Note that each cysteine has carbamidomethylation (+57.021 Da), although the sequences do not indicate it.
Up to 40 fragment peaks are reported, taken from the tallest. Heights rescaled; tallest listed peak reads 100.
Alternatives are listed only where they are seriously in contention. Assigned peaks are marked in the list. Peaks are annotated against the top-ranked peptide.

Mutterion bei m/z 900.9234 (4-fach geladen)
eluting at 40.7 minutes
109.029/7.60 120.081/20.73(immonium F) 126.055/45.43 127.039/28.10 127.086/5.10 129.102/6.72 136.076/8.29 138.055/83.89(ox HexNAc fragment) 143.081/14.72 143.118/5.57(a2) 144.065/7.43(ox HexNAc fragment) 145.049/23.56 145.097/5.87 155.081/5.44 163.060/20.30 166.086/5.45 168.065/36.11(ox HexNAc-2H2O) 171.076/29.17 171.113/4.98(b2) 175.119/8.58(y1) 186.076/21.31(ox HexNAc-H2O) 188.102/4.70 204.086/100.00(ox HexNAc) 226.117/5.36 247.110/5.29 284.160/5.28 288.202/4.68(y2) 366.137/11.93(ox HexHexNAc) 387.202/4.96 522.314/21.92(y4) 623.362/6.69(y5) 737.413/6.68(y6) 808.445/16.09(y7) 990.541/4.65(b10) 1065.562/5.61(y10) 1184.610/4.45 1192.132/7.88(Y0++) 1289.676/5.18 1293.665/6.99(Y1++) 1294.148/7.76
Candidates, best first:
1) LGLSFNSISAVDN(HexNAc2Hex5)GSLANTPHLR as its M+1 isotope [90%]
PTMs: an N-glycan of composition HexNAc2Hex5 on N13; Formula: C149H243N33O69; Matched intensity: 61%; Bond coverage: 9 of 22; Taxon: Homo sapiens; Neutral mass: 3599.664 Da (M+1 peak); Residues whose order the peaks leave open: L1-G2, L3-A10, V11-N13, G14-L16, P20-H21

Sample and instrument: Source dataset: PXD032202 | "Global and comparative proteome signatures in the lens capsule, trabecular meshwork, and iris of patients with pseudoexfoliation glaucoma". Organism: Homo sapiens. Experimental condition: clinical group: pseudoexfoliation glaucoma. Peptides were generated by digestion with trypsin. The instrument in this experiment was Q Exactive; ions were fragmented by HCD.